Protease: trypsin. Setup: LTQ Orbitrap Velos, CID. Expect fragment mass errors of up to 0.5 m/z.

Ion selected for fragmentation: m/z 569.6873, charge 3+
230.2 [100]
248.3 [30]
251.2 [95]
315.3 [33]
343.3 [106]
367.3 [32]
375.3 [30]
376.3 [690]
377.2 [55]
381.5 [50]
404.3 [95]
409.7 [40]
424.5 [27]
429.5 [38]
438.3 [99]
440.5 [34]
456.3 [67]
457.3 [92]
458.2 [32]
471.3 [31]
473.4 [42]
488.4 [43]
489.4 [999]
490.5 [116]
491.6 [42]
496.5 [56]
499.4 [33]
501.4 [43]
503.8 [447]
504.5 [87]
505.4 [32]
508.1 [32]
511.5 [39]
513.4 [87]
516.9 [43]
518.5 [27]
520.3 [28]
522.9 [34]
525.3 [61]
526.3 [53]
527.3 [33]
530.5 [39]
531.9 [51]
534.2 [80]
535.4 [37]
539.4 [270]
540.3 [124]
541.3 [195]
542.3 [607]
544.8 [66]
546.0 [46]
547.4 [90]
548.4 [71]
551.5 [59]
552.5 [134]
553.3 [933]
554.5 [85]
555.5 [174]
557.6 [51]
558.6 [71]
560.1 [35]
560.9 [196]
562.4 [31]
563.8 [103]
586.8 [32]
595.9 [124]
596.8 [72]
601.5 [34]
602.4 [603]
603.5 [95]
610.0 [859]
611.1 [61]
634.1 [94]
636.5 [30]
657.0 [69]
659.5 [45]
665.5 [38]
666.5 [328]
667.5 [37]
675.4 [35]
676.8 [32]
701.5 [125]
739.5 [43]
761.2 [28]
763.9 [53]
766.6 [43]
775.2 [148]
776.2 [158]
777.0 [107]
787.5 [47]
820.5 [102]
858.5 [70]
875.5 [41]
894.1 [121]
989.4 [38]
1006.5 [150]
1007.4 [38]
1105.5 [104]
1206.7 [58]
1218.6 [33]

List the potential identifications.
[+229.1629]-RDIFGGMVLLK[+229.1629]
How sure: very high

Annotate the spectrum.
y2: 489.4
b8(2+): 553.3
b9(2+): 610.0
y1: 376.3
y3: 602.4
b7(2+): 503.8
b10(2+): 666.5
b7: 1006.5
y4: 701.5
y2 isotope: 490.5
b8: 1105.5
parent-H2O(3+): 563.8
b6(2+): 438.3
b2(2+): 251.2
y3 isotope: 603.5
y8(2+): 547.4
y9: 1206.7
y1 isotope: 377.2
b6: 875.5
b5(2+): 409.7
b7 isotope: 1007.4
b9: 1218.6

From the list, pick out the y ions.
y1, y2, y3, y4, y8 and y9.

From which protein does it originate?
Long-chain fatty acid transport protein 4 (Slc27a4, Q91VE0), residues 51 to 61.

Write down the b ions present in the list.
b2, b5, b6, b7, b8, b9 and b10.

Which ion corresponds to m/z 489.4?
m/z 489.4 is due to y2, that is, the last 2 residues (LK), charge 1+.